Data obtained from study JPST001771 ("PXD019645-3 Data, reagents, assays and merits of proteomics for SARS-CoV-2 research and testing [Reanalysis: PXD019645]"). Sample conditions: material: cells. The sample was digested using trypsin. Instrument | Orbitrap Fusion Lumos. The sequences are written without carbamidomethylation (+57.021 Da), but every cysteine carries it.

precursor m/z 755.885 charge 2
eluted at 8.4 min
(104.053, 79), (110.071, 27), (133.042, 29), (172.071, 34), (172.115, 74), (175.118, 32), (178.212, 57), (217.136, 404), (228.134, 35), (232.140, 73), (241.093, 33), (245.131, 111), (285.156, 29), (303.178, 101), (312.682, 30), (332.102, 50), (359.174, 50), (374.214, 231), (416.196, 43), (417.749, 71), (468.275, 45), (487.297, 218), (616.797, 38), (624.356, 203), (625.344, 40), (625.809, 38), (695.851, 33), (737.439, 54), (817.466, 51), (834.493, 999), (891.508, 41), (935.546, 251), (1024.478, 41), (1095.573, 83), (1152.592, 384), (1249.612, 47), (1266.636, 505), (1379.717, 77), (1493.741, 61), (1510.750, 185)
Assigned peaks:
175.118 → y1
232.140 → y2
303.178 → y3
374.214 → y4
487.297 → y5
624.356 → y6
737.439 → y7
834.493 → y8
417.749 → y8(2+)
935.546 → y9
468.275 → y9(2+)
1095.573 → y10
1152.592 → y11
1266.636 → y12
1379.717 → y13
245.131 → b2
359.174 → b3
416.196 → b4
817.466 → y8-17
1249.612 → y12-17
217.136 → a2
1510.750 → parent
172.071 → int. NG
228.134 → int. LN
285.156 → int. LNG
332.102 → int. NGC
104.053 → imm(M)
110.071 → imm(H)
133.042 → imm(C(cam))
First choice: MLNGCTPLHLAAGR
ID confidence: 99%
Runners-up: -
PTMs: only the fixed ones; Monoisotopic mass: 1509.7544 Da; Bond coverage: 13 of 13; Neutral mass: 1509.755 Da